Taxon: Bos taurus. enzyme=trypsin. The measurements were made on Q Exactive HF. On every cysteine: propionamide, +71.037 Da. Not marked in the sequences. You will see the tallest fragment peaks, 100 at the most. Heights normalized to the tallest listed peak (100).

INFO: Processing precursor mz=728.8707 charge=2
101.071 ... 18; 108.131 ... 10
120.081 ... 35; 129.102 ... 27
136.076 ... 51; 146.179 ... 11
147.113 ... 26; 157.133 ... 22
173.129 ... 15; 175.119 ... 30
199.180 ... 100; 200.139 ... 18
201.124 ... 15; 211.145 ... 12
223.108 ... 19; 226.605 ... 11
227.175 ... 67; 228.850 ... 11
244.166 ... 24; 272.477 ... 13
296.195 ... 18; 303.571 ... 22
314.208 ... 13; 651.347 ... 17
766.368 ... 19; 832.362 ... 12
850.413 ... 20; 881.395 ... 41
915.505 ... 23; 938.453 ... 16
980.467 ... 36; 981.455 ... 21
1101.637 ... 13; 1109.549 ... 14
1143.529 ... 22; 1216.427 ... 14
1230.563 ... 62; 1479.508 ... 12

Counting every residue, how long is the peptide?
Peptide length = 12 residues.

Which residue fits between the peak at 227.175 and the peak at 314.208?
It works out to 87.033, which fits serine (S) (residue mass 87.032).

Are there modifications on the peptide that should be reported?
No reportable modification.

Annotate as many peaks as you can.
175.119 [y1 +R], 651.347 [y5], 766.368 [y6 +D], 881.395 [y7 +D], 980.467 [y8 +V], 1143.529 [y9 +Y], 1230.563 [y10 +S], 227.175 [b2 +LL], 314.208 [b3 +S], 296.195 [b3-H2O], 199.180 [a2], 173.129 [int. LS-CO], 201.124 [int. LS], 120.081 [immonium F], 136.076 [immonium Y]

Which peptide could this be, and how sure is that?
LLSYVDDESFIR (0.99)

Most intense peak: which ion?
m/z 199.180 is assigned as a2, that is, the first 2 residues (LL), charge 1+, minus CO.

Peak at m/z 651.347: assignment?
The peak at m/z 651.347 is y5: the last 5 residues (ESFIR), charge 1+.

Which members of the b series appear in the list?
b2 and b3.